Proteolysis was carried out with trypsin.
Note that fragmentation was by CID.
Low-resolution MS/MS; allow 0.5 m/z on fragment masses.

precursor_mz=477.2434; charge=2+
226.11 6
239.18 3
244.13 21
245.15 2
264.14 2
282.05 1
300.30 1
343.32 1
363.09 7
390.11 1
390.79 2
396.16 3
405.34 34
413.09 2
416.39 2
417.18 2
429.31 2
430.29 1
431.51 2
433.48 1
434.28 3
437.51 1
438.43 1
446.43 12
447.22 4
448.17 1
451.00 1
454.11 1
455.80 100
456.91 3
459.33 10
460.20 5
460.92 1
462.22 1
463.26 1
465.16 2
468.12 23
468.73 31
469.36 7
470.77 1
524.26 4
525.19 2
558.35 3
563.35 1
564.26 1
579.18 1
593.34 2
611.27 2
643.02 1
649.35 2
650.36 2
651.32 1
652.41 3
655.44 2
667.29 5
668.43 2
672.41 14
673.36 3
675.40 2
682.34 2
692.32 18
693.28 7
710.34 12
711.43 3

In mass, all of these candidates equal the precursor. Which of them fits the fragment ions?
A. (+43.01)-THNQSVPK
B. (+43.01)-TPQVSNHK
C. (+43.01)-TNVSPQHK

A, peptide (+43.01)-THNQSVPK. Matched ions (b and y): 11 for A, 2 for B and 1 for C.

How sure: 85%
Labelled peaks: 226.11 y2-H2O; 244.13 y2; 264.14 b2-H2O; 396.16 b3; 405.34 y7^2; 468.73 parent-H2O^2; 524.26 b4; 525.19 b4 iso1; 558.35 y5; 611.27 b5; 655.44 y6-NH3; 672.41 y6; 673.36 y6 iso1; 692.32 b6-H2O; 710.34 b6; 711.43 b6 iso1